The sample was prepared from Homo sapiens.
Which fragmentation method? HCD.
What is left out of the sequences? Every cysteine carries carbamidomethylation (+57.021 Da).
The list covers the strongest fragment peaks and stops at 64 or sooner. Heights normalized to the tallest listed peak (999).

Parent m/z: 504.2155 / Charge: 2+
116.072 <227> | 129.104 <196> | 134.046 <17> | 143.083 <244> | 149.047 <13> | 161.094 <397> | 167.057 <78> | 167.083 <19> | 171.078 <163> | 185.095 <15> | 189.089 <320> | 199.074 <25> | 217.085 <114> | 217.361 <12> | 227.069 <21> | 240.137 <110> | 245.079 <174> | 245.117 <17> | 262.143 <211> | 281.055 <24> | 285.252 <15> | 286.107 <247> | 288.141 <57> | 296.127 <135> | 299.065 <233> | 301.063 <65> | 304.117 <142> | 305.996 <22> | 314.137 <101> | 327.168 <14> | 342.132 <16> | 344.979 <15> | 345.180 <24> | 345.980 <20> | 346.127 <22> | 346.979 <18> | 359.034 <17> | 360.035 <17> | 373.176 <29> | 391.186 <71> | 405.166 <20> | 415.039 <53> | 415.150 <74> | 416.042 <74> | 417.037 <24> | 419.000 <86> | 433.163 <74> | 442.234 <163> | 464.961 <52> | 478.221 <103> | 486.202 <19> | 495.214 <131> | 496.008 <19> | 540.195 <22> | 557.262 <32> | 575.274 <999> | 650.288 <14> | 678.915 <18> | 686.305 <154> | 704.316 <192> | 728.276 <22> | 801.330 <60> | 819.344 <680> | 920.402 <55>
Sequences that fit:
#1 STDEPSEKD (secure)
Modified residues: none
Calculated monoisotopic mass: 1006.4091 Da
Matched intensity: 75%
Cleavages seen: 8 of 8
Taxon: Homo sapiens
Stretches of unproven order: none
Interpreted peaks:
116.072 <227> ? | 129.104 <196> ? | 134.046 <17> y1 | 143.083 <244> ? | 149.047 <13> ? | 161.094 <397> a2 | 167.057 <78> ? | 167.083 <19> internal PS-18 | 171.078 <163> b2-18 | 185.095 <15> internal PS | 189.089 <320> b2 | 199.074 <25> internal TD-18 | 217.085 <114> internal TD | 217.361 <12> ? | 227.069 <21> internal DE-18 | 240.137 <110> ? | 245.079 <174> internal DE | 245.117 <17> y2-17 | 262.143 <211> y2 | 281.055 <24> ? | 285.252 <15> ? | 286.107 <247> b3-18 | 288.141 <57> y5^2 | 296.127 <135> internal EPS-18 | 299.065 <233> ? | 301.063 <65> ? | 304.117 <142> b3 | 305.996 <22> ? | 314.137 <101> internal EPS | 327.168 <14> internal SEK-18 | 342.132 <16> internal DEP | 344.979 <15> ? | 345.180 <24> internal SEK | 345.980 <20> ? | 346.127 <22> internal TDE | 346.979 <18> ? | 359.034 <17> ? | 360.035 <17> ? | 373.176 <29> y3-18 | 391.186 <71> y3 | 405.166 <20> a4 | 415.039 <53> ? | 415.150 <74> b4-18 | 416.042 <74> ? | 417.037 <24> ? | 419.000 <86> ? | 433.163 <74> b4 | 442.234 <163> internal PSEK | 464.961 <52> ? | 478.221 <103> y4 | 486.202 <19> ? | 495.214 <131> prec-18^2 | 496.008 <19> ? | 540.195 <22> ? | 557.262 <32> y5-18 | 575.274 <999> y5 | 650.288 <14> ? | 678.915 <18> ? | 686.305 <154> y6-18 | 704.316 <192> y6 | 728.276 <22> b7-18 | 801.330 <60> y7-18 | 819.344 <680> y7 | 920.402 <55> y8